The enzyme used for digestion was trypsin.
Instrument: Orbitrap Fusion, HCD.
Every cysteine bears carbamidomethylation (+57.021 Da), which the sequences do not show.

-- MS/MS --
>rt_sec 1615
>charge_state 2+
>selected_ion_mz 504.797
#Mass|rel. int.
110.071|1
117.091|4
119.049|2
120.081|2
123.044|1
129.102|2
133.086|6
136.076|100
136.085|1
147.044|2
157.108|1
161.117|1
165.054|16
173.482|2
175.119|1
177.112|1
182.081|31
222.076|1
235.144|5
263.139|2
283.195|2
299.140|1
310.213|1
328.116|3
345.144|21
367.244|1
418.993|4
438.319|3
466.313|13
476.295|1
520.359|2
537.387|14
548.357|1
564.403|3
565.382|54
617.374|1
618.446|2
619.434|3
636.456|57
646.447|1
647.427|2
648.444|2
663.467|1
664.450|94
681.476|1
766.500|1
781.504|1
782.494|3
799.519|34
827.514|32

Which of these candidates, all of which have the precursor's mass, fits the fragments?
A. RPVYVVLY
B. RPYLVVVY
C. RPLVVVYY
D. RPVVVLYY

Selected: C, RPLVVVYY. Per candidate, the matched b and y ions number 2 for A, 2 for B, 8 for C and 4 for D.

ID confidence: firm, 98%
Marked peaks: imm(Y) = 136.076, y1 = 182.081, internal VY-CO = 235.144, internal VY = 263.139, b5(2+) = 283.195, internal PLV = 310.213, y2 = 345.144, b3 = 367.244, a4 = 438.319, b4 = 466.313, a5 = 537.387, b5-NH3 = 548.357, b5 = 565.382, a6 = 636.456, b6-NH3 = 647.427, b6 = 664.450, a7 = 799.519, b7 = 827.514